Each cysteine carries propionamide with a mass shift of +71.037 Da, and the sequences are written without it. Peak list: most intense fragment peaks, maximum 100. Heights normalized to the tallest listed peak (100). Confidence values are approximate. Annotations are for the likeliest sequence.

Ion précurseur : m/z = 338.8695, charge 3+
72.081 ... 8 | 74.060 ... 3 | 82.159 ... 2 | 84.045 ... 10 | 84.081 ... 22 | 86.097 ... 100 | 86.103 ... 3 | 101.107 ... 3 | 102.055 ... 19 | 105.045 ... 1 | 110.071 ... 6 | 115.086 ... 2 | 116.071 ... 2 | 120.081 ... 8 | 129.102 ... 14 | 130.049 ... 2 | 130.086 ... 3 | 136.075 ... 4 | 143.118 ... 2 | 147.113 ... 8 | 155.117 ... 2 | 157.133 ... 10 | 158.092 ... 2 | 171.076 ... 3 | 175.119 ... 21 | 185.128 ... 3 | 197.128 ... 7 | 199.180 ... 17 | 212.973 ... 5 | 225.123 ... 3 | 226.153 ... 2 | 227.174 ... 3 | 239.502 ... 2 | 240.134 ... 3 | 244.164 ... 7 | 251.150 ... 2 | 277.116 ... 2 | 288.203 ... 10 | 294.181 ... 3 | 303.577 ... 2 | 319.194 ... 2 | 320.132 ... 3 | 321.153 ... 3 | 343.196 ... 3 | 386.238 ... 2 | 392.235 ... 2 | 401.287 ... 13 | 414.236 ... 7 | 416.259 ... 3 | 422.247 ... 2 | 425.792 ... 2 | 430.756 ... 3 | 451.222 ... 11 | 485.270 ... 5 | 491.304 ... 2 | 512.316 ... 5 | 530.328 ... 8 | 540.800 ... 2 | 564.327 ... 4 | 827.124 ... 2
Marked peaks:
y(1)	175.119
y(2)	288.203
y(3)	401.287
y(4)	530.328
b(3)	343.196
b(4)	414.236
b(5)	485.270
y(1)-NH3	158.092
y(4)-H2O	512.316
a(1)	101.107
a(4)	386.238
internal LL-CO	199.180
internal LL	227.174
immonium V	72.081
immonium E-H2O	84.045
immonium K-NH3	84.081
immonium L/I	86.097
immonium E	102.055
Peptide: KVDAAELLR
Confidence: 99%
PTMs: none | Matched intensity: 62% | Bond coverage: 6 of 8 | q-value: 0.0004

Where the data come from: Sample organism: Bos taurus. The sample: strain: German Holstein; material: kidney cortex and medulla; medium: total mixed ration, 15% crude protein. The peptides come from proteins digested with trypsin. The instrument was Q Exactive HF.